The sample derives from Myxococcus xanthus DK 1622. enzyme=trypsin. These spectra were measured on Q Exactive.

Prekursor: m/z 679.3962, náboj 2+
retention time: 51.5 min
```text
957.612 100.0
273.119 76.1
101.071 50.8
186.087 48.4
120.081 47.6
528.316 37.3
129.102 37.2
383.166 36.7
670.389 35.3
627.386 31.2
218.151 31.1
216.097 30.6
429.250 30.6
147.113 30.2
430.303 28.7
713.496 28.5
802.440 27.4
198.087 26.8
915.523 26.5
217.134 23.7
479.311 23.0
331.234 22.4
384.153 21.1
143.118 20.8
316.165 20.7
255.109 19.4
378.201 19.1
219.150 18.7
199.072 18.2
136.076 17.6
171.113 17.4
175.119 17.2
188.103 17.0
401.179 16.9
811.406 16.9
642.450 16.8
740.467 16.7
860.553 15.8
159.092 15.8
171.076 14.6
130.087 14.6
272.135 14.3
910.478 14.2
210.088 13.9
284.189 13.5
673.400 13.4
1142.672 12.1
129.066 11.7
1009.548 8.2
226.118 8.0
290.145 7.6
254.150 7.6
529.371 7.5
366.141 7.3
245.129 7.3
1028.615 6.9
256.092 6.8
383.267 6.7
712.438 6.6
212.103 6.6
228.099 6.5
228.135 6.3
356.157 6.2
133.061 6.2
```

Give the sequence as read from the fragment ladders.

Precursor m/z 679.3962 at 2+ works out to 1356.778 Da neutral mass.

The y series goes from the C-terminus, and its starting value is water plus a proton (19.018):
y1 147.113: +128.095 = K
y2 218.151: +71.038 = A
y3 331.234: +113.083 = L/I
y4 430.303: +99.069 = V
y5 529.371: +99.068 = V
y6 642.450: +113.079 = L/I
y7 713.496: +71.046 = A
y8 860.553: +147.057 = F
y9 957.612: +97.059 = P
Gap from the last y ion to MH+: 400.17 = a gap, not read here

b ladder from the N-terminus, baseline proton = 1.007:
b2 216.097: +215.090 = perhaps N + T, or Q + S (order unknown)
b3 273.119: +57.022 = G
b4 401.179: +128.060 = Q

So far the sequence reads <215.090>GQPFALVVLAK, with masses in place of the unread parts. Mass does not tell L from I, so L stands for either.

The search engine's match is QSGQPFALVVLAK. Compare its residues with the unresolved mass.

The gap of 215.090 is QS, calculated 215.091.
Peptide mass: 1356.777 Da (calculated).

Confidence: 99%
Peak identities: a1 101.071 | imm F 120.081 | y1-H2O 129.102 | y1-NH3 130.087 | y1 147.113 | int(GQ) 186.087 | a2 188.103 | b2-H2O 198.087 | b2-NH3 199.072 | b2 216.097 | int(PF-CO) 217.134 | y2 218.151 | int(QP) 226.118 | int(PF) 245.129 | b3-H2O 255.109 | b3-NH3 256.092 | b3 273.119 | int(PFA) 316.165 | y3 331.234 | b4-H2O 383.166 | int(ALVV) 383.267 | b4-NH3 384.153 | b4 401.179 | int(PFAL) 429.250 | y4 430.303 | y9++ 479.311 | int(PFALV) 528.316 | y5 529.371 | int(PFALVV) 627.386 | y6 642.450 | p-H2O++ 670.389 | y7 713.496 | b8-H2O 811.406 | y8 860.553 | b9-H2O 910.478 | y9 957.612 | b10-H2O 1009.548